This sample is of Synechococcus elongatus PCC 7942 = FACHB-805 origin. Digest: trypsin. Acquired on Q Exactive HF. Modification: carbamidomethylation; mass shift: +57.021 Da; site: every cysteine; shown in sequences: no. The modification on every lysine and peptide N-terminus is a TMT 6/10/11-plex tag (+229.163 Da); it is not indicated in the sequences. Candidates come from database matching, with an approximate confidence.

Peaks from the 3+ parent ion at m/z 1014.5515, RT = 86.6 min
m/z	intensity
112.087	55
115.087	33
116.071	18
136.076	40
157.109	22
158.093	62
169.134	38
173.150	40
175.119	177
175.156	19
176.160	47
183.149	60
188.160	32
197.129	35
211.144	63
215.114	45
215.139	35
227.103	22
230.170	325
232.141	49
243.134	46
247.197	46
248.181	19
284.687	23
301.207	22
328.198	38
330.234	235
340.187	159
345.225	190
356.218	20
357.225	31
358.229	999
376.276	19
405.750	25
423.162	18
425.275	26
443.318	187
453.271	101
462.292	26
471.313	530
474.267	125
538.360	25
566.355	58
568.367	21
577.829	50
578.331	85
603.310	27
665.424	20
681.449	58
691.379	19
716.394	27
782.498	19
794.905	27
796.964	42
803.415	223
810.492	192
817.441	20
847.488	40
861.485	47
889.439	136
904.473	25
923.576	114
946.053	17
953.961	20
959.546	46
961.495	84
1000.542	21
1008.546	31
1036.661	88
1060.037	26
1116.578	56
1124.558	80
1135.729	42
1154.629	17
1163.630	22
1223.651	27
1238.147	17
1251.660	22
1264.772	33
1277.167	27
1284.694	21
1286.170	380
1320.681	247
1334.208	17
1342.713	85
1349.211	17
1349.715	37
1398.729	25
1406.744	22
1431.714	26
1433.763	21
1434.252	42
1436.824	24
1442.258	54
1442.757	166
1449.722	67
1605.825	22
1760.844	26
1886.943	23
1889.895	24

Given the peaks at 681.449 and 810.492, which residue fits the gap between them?
That is a gap of 129.043, so it matches glutamate (E) (residue mass 129.043).

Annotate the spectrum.
y_1 +R 175.119
y_2 +G 232.141
y_3 +L 345.225
y_4 +E 474.267
y_5 +E 603.310
y_6 +L 716.394
y_7 +T 817.441
y_8 +S 904.473
y_9 +G 961.495
y_10 +Y 1124.558
y_12 +PV 1320.681
y_13 +E 1449.722
y_14 +R 1605.825
y_14^2 803.415
y_16^2 +GD 889.439
y_17^2 +E 953.961
y_19^2 +LV 1060.037
y_20^2 +I 1116.578
y_23^2 +PLE 1286.170
y_24^2 +I 1342.713
b_1 +Q 358.229
b_2 +I 471.313
b_3 +P 568.367
b_4 +L 681.449
b_5 +E 810.492
b_6 +I 923.576
b_7 +L 1036.661
b_8 +V 1135.729
b_9 +E 1264.772
b_11 +GD 1436.824
b_12^2 +R 796.964
b_13^2 +E 861.485
b_15^2 +PV 959.546
b_19^2 1163.630
b_21^2 +LE 1284.694
b_22^2 +E 1349.211
y_1-H2O 157.109
y_1-NH3 158.093
y_2-NH3 215.114
y_3-NH3 328.198
y_13-H2O 1431.714
y_14-NH3^2 794.905
y_16-NH3 1760.844
y_17-NH3 1889.895
y_23-H2O^2 1277.167
y_24-NH3^2 1334.208
b_19-H2O^2 1154.629
a_1 330.234
a_2 443.318
a_5 782.498
prec-H2O^3 1008.546
PV-CO internal 169.134
IP-CO internal 183.149
PV internal 197.129
IP internal 211.144
TL internal 215.139
EP internal 227.103
LE internal 243.134
PLE internal 340.187
LEI internal 356.218
IPLE internal 453.271
PLEIL internal 566.355
PLEILV internal 665.424
imm. R-NH3 112.087
imm. Y 136.076
whole tag 230.170
b_22^2 M+1 1349.715

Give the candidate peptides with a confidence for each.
{"QIPLEILVEGDREPVYGSTLEELGR": 0.99}

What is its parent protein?
peptidylprolyl isomerase (Q54759), residues 262 to 286 (other genes whose proteins hold it: 1).

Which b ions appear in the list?
b1, b2, b3, b4, b5, b6, b7, b8, b9, b11, b12, b13, b15, b19, b21 and b22.

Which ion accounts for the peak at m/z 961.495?
m/z 961.495 is assigned as y_9, that is, the last 9 residues (GSTLEELGR), charge 1+.

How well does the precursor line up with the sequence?
The computed m/z is 1014.5501; the error is therefore +1.4 ppm.